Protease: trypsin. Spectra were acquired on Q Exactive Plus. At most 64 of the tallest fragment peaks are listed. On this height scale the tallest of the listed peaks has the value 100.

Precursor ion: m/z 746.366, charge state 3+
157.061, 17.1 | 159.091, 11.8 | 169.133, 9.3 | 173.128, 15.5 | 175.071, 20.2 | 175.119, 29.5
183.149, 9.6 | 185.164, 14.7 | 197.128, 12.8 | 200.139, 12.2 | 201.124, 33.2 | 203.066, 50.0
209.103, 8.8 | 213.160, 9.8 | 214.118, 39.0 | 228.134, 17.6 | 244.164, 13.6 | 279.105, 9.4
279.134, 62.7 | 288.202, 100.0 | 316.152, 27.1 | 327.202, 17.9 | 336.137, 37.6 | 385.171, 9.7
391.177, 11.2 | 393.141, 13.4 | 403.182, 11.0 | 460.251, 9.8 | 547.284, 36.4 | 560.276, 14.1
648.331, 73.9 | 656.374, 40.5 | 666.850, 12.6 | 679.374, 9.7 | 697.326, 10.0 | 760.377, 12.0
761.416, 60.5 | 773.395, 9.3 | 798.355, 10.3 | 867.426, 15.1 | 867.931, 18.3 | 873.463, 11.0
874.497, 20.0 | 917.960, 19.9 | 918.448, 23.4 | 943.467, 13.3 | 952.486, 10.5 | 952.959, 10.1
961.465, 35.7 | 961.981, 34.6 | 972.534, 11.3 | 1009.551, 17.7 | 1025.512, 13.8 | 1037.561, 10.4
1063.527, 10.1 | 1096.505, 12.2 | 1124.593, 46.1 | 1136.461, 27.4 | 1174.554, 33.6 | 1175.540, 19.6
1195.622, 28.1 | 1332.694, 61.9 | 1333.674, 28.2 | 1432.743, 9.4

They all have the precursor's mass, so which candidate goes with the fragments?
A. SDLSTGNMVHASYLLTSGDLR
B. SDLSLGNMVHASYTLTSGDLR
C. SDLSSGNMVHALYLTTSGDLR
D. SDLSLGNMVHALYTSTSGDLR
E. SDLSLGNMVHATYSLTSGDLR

A, i.e. SDLSTGNMVHASYLLTSGDLR. For the b and y ions, the match counts are 17 for A, 12 for B, 11 for C, 10 for D and 11 for E.

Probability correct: 99%
Interpreted peaks: 288.202 is y2, 648.331 is y6, 1332.694 is y12, 761.416 is y7, 203.066 is b2, 1124.593 is y10, 547.284 is y5, 961.465 is y18^2, 201.124 is int LS, 175.119 is y1, 1195.622 is y11, 316.152 is b3, 175.071 is a2, 874.497 is y8, 917.960 is y17^2, 173.128 is int LS-CO, 666.850 is y12^2, 403.182 is b4, 1037.561 is y9, 952.959 is y18-NH3^2, 460.251 is y4, 385.171 is b4-H2O, 773.395 is y14-NH3^2, 209.103 is int HA